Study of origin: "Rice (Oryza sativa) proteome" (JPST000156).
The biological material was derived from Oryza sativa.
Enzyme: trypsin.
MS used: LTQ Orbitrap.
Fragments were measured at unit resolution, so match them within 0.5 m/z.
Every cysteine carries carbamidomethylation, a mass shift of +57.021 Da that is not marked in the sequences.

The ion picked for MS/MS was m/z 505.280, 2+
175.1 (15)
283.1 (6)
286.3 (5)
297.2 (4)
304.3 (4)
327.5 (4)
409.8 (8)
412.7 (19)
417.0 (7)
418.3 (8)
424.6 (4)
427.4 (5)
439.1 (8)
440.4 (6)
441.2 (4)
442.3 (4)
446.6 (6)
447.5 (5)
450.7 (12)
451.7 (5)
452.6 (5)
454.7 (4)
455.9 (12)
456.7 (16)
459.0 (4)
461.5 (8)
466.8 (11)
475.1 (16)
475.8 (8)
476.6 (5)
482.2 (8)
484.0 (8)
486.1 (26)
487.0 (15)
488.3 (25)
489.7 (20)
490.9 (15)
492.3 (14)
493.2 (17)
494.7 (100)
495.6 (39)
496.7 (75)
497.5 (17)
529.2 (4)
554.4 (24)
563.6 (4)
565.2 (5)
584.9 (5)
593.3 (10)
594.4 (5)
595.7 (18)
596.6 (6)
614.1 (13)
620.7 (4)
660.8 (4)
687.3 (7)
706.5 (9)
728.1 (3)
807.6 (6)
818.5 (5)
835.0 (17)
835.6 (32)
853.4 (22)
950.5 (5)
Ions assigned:
y1 175.1
y2-H2O 286.3
y2 304.3
b7++ or y7-H2O++ 418.3
y7++ 427.4
b4-NH3 439.1
precursor-H2O++ 496.7
y4 554.4
b5 593.3
b6 706.5
b7-NH3 818.5
b7 835.6
y7 853.4
Proposed peptides: {"RGLEHLER": "95%"}
Modifications: none
Calculated monoisotopic mass: 1008.5465 Da
Explained intensity: 27%
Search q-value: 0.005
Stretches of unproven order: G2-E4